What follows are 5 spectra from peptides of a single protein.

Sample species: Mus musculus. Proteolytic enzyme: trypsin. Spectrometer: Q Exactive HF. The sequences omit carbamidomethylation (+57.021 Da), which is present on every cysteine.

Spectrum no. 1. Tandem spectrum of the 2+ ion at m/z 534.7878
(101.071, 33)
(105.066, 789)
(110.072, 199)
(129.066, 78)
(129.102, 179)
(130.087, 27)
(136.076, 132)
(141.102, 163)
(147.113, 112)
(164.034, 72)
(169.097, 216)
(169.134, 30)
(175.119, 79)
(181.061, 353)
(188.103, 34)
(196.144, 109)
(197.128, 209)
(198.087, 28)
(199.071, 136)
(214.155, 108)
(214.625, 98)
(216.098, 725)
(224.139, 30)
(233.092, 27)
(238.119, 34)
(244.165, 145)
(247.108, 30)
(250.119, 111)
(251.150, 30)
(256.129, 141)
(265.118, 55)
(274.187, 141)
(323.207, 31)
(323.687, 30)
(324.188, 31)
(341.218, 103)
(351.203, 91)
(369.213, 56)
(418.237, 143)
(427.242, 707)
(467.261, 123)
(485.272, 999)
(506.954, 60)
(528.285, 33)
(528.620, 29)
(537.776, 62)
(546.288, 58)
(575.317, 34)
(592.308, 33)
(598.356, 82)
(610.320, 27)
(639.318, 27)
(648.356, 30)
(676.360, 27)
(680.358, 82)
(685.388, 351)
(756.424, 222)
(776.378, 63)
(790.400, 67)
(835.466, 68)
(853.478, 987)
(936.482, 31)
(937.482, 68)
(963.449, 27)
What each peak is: 485.272 -> y5; 853.478 -> y9; 216.098 -> b2; 427.242 -> y9^2+; 685.388 -> y7; 756.424 -> y8; 169.097 -> int(PA); 129.102 -> y1-H2O; 141.102 -> int(PA-CO); 244.165 -> y2; 418.237 -> y9-H2O^2+; 256.129 -> int(PAS); 199.071 -> b2-NH3; 467.261 -> y5-H2O; 147.113 -> y1; 598.356 -> y6; 835.466 -> y9-H2O; 369.213 -> int(PASI); 188.103 -> a2; 238.119 -> int(PAS-H2O); 101.071 -> Q immonium; 198.087 -> b2-H2O; 130.087 -> y1-NH3
Best match: SQPASIPGSPK, very strong

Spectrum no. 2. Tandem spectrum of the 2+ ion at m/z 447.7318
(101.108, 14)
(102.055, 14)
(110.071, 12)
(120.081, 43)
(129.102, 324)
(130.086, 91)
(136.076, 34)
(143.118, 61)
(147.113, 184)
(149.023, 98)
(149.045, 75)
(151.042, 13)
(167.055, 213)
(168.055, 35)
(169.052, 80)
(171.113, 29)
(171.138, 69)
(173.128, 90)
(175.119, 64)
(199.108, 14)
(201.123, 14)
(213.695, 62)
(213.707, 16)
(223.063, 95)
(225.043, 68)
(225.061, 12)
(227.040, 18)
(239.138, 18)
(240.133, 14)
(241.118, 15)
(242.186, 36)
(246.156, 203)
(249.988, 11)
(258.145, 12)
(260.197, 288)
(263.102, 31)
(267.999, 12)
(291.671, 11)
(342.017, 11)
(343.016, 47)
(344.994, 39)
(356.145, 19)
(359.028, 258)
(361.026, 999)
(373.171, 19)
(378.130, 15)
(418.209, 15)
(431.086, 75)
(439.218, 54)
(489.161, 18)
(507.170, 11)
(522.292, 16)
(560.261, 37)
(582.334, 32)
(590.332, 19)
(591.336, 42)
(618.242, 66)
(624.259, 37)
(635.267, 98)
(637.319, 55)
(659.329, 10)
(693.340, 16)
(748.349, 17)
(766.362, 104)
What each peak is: 129.102 -> y1-H2O; 260.197 -> y2; 147.113 -> y1; 766.362 -> y6; 635.267 -> b5; 130.086 -> y1-NH3; 618.242 -> b5-NH3; 637.319 -> y5; 439.218 -> precursor-NH3^2+; 120.081 -> F immonium; 242.186 -> y2-H2O; 373.171 -> b3; 356.145 -> b3-NH3; 748.349 -> b6; 522.292 -> y4; 378.130 -> int(DFD); 241.118 -> b2-NH3; 240.133 -> b2-H2O; 102.055 -> E immonium; 101.108 -> a1; 258.145 -> b2; 507.170 -> int(EDFD)
Best match: KEDFDLK, very strong

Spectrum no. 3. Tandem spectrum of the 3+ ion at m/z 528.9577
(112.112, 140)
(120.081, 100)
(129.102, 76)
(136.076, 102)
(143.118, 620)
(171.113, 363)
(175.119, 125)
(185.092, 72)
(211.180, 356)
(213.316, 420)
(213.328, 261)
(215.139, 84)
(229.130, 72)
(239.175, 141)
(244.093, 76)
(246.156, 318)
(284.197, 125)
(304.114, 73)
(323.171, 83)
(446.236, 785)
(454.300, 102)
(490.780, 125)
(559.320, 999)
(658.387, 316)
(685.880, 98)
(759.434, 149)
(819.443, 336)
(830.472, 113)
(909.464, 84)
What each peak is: 559.320 -> y5; 446.236 -> y4; 143.118 -> a2; 171.113 -> b2; 246.156 -> y2; 658.387 -> y6; 759.434 -> y7; 490.780 -> y10-H2O^2+; 175.119 -> y1; 284.197 -> b3; 830.472 -> y8; 215.139 -> int(LT); 909.464 -> b10-H2O; 304.114 -> int(TDS); 185.092 -> int(SP); 229.130 -> y2-NH3
Best match: GLLTDSPAATVLAEAR, very strong

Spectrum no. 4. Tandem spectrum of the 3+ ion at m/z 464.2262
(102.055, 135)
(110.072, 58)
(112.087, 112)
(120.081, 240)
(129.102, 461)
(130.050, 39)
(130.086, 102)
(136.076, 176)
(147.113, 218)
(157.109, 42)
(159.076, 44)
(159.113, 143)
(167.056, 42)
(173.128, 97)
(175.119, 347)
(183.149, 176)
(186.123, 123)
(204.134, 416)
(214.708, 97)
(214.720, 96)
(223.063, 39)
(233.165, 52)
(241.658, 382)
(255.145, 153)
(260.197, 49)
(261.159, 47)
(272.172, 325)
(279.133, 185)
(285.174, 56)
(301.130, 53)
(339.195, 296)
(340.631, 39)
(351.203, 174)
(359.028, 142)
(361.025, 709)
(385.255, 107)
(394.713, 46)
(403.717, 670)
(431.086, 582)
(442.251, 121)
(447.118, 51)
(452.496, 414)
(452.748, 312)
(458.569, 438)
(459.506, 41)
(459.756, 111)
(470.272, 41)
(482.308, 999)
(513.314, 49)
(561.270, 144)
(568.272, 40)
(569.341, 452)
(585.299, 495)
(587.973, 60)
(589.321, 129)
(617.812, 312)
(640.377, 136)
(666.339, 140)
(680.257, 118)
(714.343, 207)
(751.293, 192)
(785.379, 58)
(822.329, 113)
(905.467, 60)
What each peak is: 482.308 -> y4; 569.341 -> y5; 241.658 -> y4^2+; 175.119 -> y1; 272.172 -> y2; 751.293 -> b7; 255.145 -> y2-NH3; 640.377 -> y6; 680.257 -> b6; 822.329 -> b8; 112.087 -> R-NH3 immonium; 385.255 -> y3; 285.174 -> y5^2+; 157.109 -> y1-H2O; 340.631 -> b6^2+
Best match: SKM[+15.9949]DSDAASPLPR, very strong
Probably co-isolated: RLAEDEAFQRR, charge 3, m/z 464.24; its peaks: 470.272 -> b4; 585.299 -> b5; 714.343 -> b6; 785.379 -> b7

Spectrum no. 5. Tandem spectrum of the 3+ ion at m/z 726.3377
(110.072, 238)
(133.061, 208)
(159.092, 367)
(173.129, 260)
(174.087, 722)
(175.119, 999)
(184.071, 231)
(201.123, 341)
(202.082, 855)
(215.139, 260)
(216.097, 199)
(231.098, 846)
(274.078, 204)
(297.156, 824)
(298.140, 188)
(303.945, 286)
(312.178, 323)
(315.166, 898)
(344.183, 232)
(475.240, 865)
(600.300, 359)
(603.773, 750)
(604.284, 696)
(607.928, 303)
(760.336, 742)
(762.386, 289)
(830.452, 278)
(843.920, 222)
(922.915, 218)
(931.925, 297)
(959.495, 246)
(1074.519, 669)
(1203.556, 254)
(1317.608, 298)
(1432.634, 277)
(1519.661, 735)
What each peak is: 175.119 -> y1; 315.166 -> b3; 475.240 -> y3; 202.082 -> b2; 231.098 -> int(TE); 297.156 -> b3-H2O; 760.336 -> y12^2+; 1519.661 -> y12; 174.087 -> a2; 604.284 -> y4; 1074.519 -> y8; 201.123 -> int(SI); 312.178 -> y2; 1317.608 -> y10; 931.925 -> y15^2+; 830.452 -> y6; 1432.634 -> y11; 173.129 -> int(SI-CO); 215.139 -> int(IT); 1203.556 -> y9; 959.495 -> y7; 110.072 -> H immonium; 344.183 -> int(ITE); 184.071 -> b2-H2O; 922.915 -> y15-H2O^2+; 298.140 -> b3-NH3
Best match: NSITEISDNEDELLEYHR, very strong

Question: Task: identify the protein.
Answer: Pleckstrin homology-like domain family B member 1 (Phldb1, Q6PDH0).

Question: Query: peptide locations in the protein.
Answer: GLLTDSPAATVLAEAR (330-345), SQPASIPGSPK (374-384), NSITEISDNEDELLEYHR (579-596), SKMDSDAASPLPR (968-980), KEDFDLK (1235-1241).

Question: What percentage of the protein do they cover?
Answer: 65 of 1371 residues, which is 5%.